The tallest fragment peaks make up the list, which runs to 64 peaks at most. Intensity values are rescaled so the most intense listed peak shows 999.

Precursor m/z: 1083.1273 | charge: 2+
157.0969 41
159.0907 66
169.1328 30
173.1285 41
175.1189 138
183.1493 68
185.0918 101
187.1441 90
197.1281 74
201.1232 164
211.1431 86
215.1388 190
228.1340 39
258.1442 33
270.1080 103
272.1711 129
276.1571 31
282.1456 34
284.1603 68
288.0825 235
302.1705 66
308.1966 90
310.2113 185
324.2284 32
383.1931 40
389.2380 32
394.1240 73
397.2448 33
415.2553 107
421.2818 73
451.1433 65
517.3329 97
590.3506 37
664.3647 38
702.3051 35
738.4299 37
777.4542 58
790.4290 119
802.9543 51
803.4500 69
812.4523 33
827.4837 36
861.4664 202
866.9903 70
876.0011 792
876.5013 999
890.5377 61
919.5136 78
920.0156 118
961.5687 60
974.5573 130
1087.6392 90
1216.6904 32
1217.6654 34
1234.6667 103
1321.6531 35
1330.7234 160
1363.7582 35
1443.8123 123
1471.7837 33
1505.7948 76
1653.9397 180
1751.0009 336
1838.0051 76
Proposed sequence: LTISPPLLNELIASADKLEK 99%
Modifications: none; Elemental formula: C98H169N23O31; Theoretical neutral mass: 2164.2355 Da; Error: +2.1 ppm; Share of listed intensity explained: 77%; Bond coverage: 14 of 19; From protein: Transaldolase (PTTT1_LOCUS7228, A0A8J9X1Q8); Neutral mass: 2164.240 Da; Order not fixed by the main ion series: L1-T2, P6-L7, S14-D16, E19-K20
Peak assignments:
  157.0969 int SP-28
  173.1285 int IS-28
  183.1493 int PL-28
  185.0918 int SP
  187.1441 a2
  197.1281 b2-18
  201.1232 int IS
  211.1431 int PL
  215.1388 b2
  228.1340 int LN
  258.1442 y2-18
  276.1571 y2
  282.1456 int SPP
  284.1603 int TIS-18
  302.1705 int TIS
  308.1966 int PPL
  310.2113 b3-18
  324.2284 int PLL
  389.2380 y3
  397.2448 b4-18
  415.2553 b4
  421.2818 int PPLL
  517.3329 y4
  664.3647 int PPLLNE
  790.4290 y7
  827.4837 y15^2+
  861.4664 y8
  866.9903 y16-18^2+
  876.0011 y16^2+
  876.5013 y16^2+ M+1
  919.5136 y17^2+
  920.0156 y17^2+ M+1
  974.5573 y9
  1087.6392 y10
  1216.6904 y11
  1330.7234 y12
  1443.8123 y13
  1653.9397 y15
  1751.0009 y16
  1838.0051 y17

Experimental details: Sample species: Phaeodactylum tricornutum. The sample: material: cells. Digestion: trypsin. Source instrument: Q Exactive Plus.